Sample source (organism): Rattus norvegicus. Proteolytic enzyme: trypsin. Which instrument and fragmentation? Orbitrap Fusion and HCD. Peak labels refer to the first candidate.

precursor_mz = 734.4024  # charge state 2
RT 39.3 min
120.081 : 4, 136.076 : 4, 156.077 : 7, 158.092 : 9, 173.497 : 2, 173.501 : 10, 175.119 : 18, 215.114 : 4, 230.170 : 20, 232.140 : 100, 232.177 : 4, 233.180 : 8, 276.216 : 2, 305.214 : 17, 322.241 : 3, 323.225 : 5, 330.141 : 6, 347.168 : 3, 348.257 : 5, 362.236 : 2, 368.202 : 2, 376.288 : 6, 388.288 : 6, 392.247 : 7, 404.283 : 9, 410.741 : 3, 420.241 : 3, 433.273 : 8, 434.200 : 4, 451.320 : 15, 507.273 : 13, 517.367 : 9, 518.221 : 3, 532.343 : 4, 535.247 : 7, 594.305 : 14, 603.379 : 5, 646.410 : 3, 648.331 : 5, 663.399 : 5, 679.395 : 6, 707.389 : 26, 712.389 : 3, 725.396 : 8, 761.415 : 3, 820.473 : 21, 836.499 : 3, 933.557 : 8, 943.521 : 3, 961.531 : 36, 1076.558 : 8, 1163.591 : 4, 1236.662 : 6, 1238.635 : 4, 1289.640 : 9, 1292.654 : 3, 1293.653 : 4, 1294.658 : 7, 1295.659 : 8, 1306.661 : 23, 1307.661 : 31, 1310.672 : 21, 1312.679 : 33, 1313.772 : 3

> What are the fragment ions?
175.119 -> y1 | 232.140 -> y2 | 347.168 -> y3 | 434.200 -> y4 | 535.247 -> y5 | 648.331 -> y6 | 761.415 -> y7 | 961.531 -> y9 | 1076.558 -> y10 | 392.247 -> b1 | 507.273 -> b2 | 594.305 -> b3 | 707.389 -> b4 | 820.473 -> b5 | 933.557 -> b6 | 1236.662 -> b9 | 158.092 -> y1-NH3 | 215.114 -> y2-NH3 | 330.141 -> y3-NH3 | 518.221 -> y5-NH3 | 943.521 -> y9-H2O | 679.395 -> a4 | 725.396 -> prec-H2O^2 | 305.214 -> cleaved tag

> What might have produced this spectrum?
(+304.21)-SDSILLTSDGR
Probability correct: 99%

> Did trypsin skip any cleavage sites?
None were missed.

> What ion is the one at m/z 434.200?
m/z: 434.200 | Ion: y4 | Description: the last 4 residues (SDGR), charge 1+